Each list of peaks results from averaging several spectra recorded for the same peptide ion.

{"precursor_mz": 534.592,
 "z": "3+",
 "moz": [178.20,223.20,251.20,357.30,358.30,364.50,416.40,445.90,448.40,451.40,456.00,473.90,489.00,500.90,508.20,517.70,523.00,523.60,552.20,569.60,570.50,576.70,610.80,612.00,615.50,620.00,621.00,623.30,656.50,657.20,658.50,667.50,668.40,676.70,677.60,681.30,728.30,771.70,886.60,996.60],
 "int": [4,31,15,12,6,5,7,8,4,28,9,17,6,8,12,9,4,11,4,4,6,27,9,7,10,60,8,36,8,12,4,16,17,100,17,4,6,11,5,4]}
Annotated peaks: 357.30 [y3 +LPK]; 569.60 [y5 +PD]; 656.50 [y6 +S]; 771.70 [y7 +D]; 886.60 [y8 +D]; 576.70 [y10^2 +HK]; 620.00 [y11^2 +S]; 676.70 [y12^2 +L]; 251.20 [b2 +CF]; 364.50 [b3 +L]; 451.40 [b4 +S]; 416.40 [b7^2 +HKD]; 473.90 [b8^2 +D]; 517.70 [b9^2 +S]; 623.30 [b11^2 +PD]; 728.30 [b13^2 +LP]; 996.60 [y9-H2O]; 667.50 [y12-H2O^2]; 570.50 [b5-H2O]; 223.20 [a2]; 508.20 [y9^2 or b9-H2O^2]
Candidate: CFLSHKDDSPDLPK, probability 99%
Calculated monoisotopic mass: 1600.7555 Da
Intensity explained: 74%
Source protein: Albumin (ALB, P02769)

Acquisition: This sample is of Bos taurus origin. The experiment used CID for fragmentation. The fragment scans are low resolution (about ±0.5 m/z).